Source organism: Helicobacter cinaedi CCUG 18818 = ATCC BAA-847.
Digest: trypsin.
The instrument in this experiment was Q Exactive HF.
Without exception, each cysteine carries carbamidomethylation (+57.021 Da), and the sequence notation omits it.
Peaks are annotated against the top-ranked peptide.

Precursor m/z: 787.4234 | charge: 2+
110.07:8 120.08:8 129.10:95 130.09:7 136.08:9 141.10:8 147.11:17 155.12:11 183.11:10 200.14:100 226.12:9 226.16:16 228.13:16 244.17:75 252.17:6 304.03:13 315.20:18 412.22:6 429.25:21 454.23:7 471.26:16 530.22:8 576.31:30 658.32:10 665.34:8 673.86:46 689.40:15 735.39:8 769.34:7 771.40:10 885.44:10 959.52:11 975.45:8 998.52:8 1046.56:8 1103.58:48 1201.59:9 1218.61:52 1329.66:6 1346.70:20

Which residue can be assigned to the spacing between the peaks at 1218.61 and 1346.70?
The gap comes to 128.09. The residue that fits is lysine (K), residue mass 128.09.

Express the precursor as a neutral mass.
Result 1572.832 Da; calc: (m/z − 1.00728) × 2.

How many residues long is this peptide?
Number of residues: 15.

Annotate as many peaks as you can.
y1 +K = 147.11; y2 +P = 244.17; y3 +A = 315.20; y4 +N = 429.25; y5 +F = 576.31; y6 +I = 689.40; y9 +GNV = 959.52; y10 +S = 1046.56; y11 +G = 1103.58; y12 +D = 1218.61; y13 +K = 1346.70; y13++ = 673.86; b2 +NI = 228.13; b4 +KD = 471.26; b9 = 885.44; b10 +I = 998.52; y1-H2O = 129.10; y1-NH3 = 130.09; y2-H2O = 226.16; y4-NH3 = 412.22; y12-NH3 = 1201.59; y13-NH3 = 1329.66; y13-NH3++ = 665.34; b4-NH3 = 454.23; b8-NH3 = 769.34; a2 = 200.14; F immonium = 120.08

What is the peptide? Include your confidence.
NIKDGSGNVIFNAPK
Est. probability: 0.99
Next best: none found

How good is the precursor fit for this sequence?
+4.0 ppm, based on a calculated m/z of 787.4203.

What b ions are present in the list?
b2, b4, b9 and b10.